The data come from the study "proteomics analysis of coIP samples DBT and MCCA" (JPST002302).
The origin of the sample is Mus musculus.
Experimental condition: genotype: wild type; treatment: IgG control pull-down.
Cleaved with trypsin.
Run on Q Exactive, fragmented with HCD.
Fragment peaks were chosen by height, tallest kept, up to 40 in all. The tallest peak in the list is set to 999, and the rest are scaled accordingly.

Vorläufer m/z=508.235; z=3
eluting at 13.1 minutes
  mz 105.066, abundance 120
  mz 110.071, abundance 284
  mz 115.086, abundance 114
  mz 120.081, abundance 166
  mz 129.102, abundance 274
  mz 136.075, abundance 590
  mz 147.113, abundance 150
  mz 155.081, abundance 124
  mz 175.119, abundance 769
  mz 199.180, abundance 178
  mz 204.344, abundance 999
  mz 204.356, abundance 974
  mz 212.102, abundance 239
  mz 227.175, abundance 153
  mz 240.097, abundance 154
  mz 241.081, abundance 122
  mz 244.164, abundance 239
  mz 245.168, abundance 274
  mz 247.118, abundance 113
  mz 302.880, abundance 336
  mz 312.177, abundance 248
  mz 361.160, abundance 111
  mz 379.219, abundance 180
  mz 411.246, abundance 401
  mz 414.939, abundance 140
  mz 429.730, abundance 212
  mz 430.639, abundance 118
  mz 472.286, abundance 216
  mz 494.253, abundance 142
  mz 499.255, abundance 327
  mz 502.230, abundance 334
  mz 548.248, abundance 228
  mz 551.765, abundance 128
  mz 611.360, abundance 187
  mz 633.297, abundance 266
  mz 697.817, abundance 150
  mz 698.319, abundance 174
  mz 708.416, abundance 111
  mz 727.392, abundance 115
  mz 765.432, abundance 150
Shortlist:
1. QEYDEAGPSIVHR with a sodium ion in place of a proton (+21.982 Da); the site is not settled, fairly high
Measured neutral mass: 1521.683 Da
Marked peaks: 110.071 imm H, 136.075 imm Y, 175.119 y1, 240.097 b2-H2O, 241.081 b2-NH3, 312.177 y2, 411.246 y3, 494.253 y9++, 502.230 precursor-H2O+++, 551.765 y10++, 611.360 y5, 633.297 y11++, 697.817 y12++, 698.319 y12++ isotope, 708.416 y6, 765.432 y7